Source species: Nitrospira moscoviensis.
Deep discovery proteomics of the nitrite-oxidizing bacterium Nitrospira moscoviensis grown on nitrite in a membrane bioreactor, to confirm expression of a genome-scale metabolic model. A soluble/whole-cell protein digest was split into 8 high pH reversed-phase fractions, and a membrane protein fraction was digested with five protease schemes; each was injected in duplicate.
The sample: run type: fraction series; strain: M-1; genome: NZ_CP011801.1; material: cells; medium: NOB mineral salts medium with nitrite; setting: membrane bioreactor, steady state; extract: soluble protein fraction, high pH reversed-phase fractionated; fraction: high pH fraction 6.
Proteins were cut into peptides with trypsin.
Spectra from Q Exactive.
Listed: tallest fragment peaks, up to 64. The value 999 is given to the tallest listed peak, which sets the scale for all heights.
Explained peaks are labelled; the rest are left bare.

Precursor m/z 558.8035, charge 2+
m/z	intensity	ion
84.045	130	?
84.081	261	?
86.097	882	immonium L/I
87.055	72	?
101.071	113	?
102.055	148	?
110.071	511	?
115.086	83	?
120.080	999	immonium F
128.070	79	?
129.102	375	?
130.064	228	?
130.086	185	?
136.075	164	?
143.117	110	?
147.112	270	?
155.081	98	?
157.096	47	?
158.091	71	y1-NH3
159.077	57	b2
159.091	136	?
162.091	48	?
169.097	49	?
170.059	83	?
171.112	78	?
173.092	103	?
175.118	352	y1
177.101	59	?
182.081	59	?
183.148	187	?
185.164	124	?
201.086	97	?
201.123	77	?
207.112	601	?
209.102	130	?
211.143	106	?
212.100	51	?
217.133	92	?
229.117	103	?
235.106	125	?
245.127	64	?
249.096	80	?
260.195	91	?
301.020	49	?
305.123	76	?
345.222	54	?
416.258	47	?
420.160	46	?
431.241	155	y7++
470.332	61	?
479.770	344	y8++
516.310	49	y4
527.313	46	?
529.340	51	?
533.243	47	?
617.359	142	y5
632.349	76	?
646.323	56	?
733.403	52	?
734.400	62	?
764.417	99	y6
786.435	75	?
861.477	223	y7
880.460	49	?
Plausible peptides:
1) GTPPFTLLDR (99%)
PTMs: none; Formula: C51H81N13O15; Monoisotopic mass: 1115.5975 Da; Error: -4.5 ppm; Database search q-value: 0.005; Protein: Putative 2-octaprenyl-3-methyl-6-methoxy-1, 4-benzoquinol hydroxylase (NITMOv2_2393, A0A0K2GCY0); Organism: Nitrospira moscoviensis; Measured neutral mass: 1115.592 Da; Stretches of unproven order: G1-T2, L7-D9